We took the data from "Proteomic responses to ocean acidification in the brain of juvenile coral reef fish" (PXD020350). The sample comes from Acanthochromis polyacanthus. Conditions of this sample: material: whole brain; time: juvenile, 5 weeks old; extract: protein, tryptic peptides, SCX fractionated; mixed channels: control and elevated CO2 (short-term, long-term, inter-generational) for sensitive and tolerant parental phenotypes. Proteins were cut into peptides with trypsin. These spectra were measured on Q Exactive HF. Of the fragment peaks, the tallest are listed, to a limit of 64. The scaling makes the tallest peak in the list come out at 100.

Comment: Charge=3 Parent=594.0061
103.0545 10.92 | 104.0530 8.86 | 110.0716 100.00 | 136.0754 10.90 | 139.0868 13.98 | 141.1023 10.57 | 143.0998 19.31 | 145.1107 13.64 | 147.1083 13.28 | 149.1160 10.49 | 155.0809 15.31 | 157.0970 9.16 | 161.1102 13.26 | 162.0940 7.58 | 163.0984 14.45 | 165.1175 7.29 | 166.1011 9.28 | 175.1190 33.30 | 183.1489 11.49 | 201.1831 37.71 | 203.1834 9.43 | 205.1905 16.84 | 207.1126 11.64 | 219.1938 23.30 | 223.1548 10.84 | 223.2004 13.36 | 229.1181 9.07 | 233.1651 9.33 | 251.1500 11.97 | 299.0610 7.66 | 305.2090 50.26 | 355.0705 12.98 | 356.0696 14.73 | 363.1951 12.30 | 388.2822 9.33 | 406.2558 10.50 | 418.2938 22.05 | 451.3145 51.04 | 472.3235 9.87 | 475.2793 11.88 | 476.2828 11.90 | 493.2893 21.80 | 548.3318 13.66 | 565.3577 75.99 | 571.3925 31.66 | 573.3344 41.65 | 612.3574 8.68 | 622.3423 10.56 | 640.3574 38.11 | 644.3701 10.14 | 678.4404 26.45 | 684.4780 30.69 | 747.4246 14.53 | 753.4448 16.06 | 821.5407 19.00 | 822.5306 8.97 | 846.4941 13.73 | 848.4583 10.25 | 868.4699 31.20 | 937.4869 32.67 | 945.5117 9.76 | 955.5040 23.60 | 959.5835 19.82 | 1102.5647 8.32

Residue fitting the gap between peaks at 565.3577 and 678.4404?
Gap: 113.0827 | Match: leucine or isoleucine (L/I) | Residue mass: 113.0841

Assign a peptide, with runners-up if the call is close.
[+304.2054]-TSFLDSFLNK[+304.2054]
Posterior probability: 99%

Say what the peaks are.
305.2090: cleaved tag
406.2558: b1
451.3145: y1
475.2793: b2-H2O
493.2893: b2
548.3318: y2-NH3
565.3577: y2
612.3574: a3
622.3423: b3-H2O
640.3574: b3
644.3701: y8^2+
678.4404: y3
753.4448: b4
868.4699: b5
937.4869: b6-H2O
955.5040: b6
1102.5647: b7

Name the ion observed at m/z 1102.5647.
Ion b7 is the peak at m/z 1102.5647: the first 7 residues (TSFLDSF), charge 1+.

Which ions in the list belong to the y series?
y1, y2, y3 and y8.

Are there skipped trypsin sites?
No site was missed.